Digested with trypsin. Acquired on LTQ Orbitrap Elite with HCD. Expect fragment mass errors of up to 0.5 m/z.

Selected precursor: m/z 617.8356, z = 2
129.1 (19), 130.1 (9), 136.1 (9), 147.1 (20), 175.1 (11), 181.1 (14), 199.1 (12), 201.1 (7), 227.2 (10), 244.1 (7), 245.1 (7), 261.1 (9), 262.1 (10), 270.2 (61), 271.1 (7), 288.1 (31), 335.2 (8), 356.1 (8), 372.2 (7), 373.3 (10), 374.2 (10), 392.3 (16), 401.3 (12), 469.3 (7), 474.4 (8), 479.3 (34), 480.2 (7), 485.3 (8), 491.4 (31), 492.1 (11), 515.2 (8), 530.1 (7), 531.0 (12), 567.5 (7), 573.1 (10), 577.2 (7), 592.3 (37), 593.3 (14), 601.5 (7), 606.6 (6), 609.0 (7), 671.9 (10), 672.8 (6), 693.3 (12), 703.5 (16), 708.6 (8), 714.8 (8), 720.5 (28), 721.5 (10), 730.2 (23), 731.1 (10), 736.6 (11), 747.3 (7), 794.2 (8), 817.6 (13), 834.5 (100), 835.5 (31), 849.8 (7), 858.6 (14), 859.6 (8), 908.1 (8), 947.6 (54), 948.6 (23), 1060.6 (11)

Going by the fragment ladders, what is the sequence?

With a charge of 2+, the precursor at m/z 617.8356 amounts to 1233.657 Da as a neutral molecule.

The y series is read from the C-terminus and starts from water plus a proton (19.018):
y ion 335.2: +316.2 = a gap, left open
y ion 392.3: +57.1 = G
y ion 479.3: +87.0 = S
y ion 592.3: +113.0 = L/I
y ion 720.5: +128.2 = K/Q
y ion 834.5: +114.0 = N
y ion 947.6: +113.1 = L/I
y ion 1060.6: +113.0 = L/I
Step from the final y ion to the whole peptide (MH+): 174.1 = maybe A + C, or S + S; order not shown

b series, N-terminal residue first, counted from a proton (1.007):
b2 175.1: +174.1 = maybe A + C, or S + S; order not shown
b3 288.1: +113.0 = L/I
b4 401.3: +113.2 = L/I
b5 515.2: +113.9 = N

That gives [174.1]LLN(K/Q)LSG[316.2]; these steps do not settle the rest. Read L as L or I.

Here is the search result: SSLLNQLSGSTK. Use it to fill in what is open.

- SS: calculated 174.064, observed 174.1
- STK: calculated 316.175, observed 316.2
Peptide mass: 1233.656 Da (calculated).

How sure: 0.99
Fragment assignments:
- y3 +STK, 335.2
- y4 +G, 392.3
- y5 +S, 479.3
- y6 +L, 592.3
- y7 +Q, 720.5
- y8 +N, 834.5
- y9 +L, 947.6
- y9²⁺, 474.4
- y10 +L, 1060.6
- y10²⁺, 531.0
- b2 +SS, 175.1
- b3 +L, 288.1
- b4 +L, 401.3
- b5 +N, 515.2
- y1-H2O, 129.1
- y4-H2O, 374.2
- b3-H2O, 270.2
- a4, 373.3
- y1 or a2, 147.1
- parent-H2O²⁺, 609.0
- y5 iso1, 480.2
- y6 iso1, 593.3
- y7 iso1, 721.5
- y8 iso1, 835.5
- y9 iso1, 948.6